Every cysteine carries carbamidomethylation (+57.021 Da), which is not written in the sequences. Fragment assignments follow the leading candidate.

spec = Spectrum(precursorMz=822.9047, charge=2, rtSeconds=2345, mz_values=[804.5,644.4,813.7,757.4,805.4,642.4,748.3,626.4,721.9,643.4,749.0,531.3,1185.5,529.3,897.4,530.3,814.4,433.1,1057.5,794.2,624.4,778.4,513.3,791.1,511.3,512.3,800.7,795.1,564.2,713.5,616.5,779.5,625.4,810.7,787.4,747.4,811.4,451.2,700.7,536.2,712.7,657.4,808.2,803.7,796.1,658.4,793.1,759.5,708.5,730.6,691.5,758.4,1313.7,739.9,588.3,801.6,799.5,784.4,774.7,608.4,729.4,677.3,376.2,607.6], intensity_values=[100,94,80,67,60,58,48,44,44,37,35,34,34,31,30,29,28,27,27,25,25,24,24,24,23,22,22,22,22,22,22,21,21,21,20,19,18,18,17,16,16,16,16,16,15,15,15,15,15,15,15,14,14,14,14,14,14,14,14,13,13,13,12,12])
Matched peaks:
531.3 y6
588.3 y7 +G
748.3 y8 +C
784.4 b7
897.4 b8 +L
1057.5 b9 +C
529.3 b9^2
1185.5 b11 +GA
1313.7 b13 +GA
721.9 b14^2 +E
757.4 b15^2 or y15-H2O^2
813.7 precursor-H2O^2
Sequence: LDLRDNGLCGAGAEAL
Probability: 99%
PTMs: only the fixed ones; Theoretical neutral mass: 1643.7937 Da; Precursor error: +0.7 ppm; Cleavages seen: 7 of 15; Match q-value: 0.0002; Cleavage: one end was not made by the enzyme; Order not fixed by the main ion series: L1-G7, G12-A13, A15-L16

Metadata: The sample: run type: standard; material: synthetic tryptic peptide pool. The instrument in this experiment was Orbitrap Fusion ETD; ions were fragmented by CID. Fragment masses are of low resolution, good to about 0.5 m/z. Origin: chemical peptide synthesis.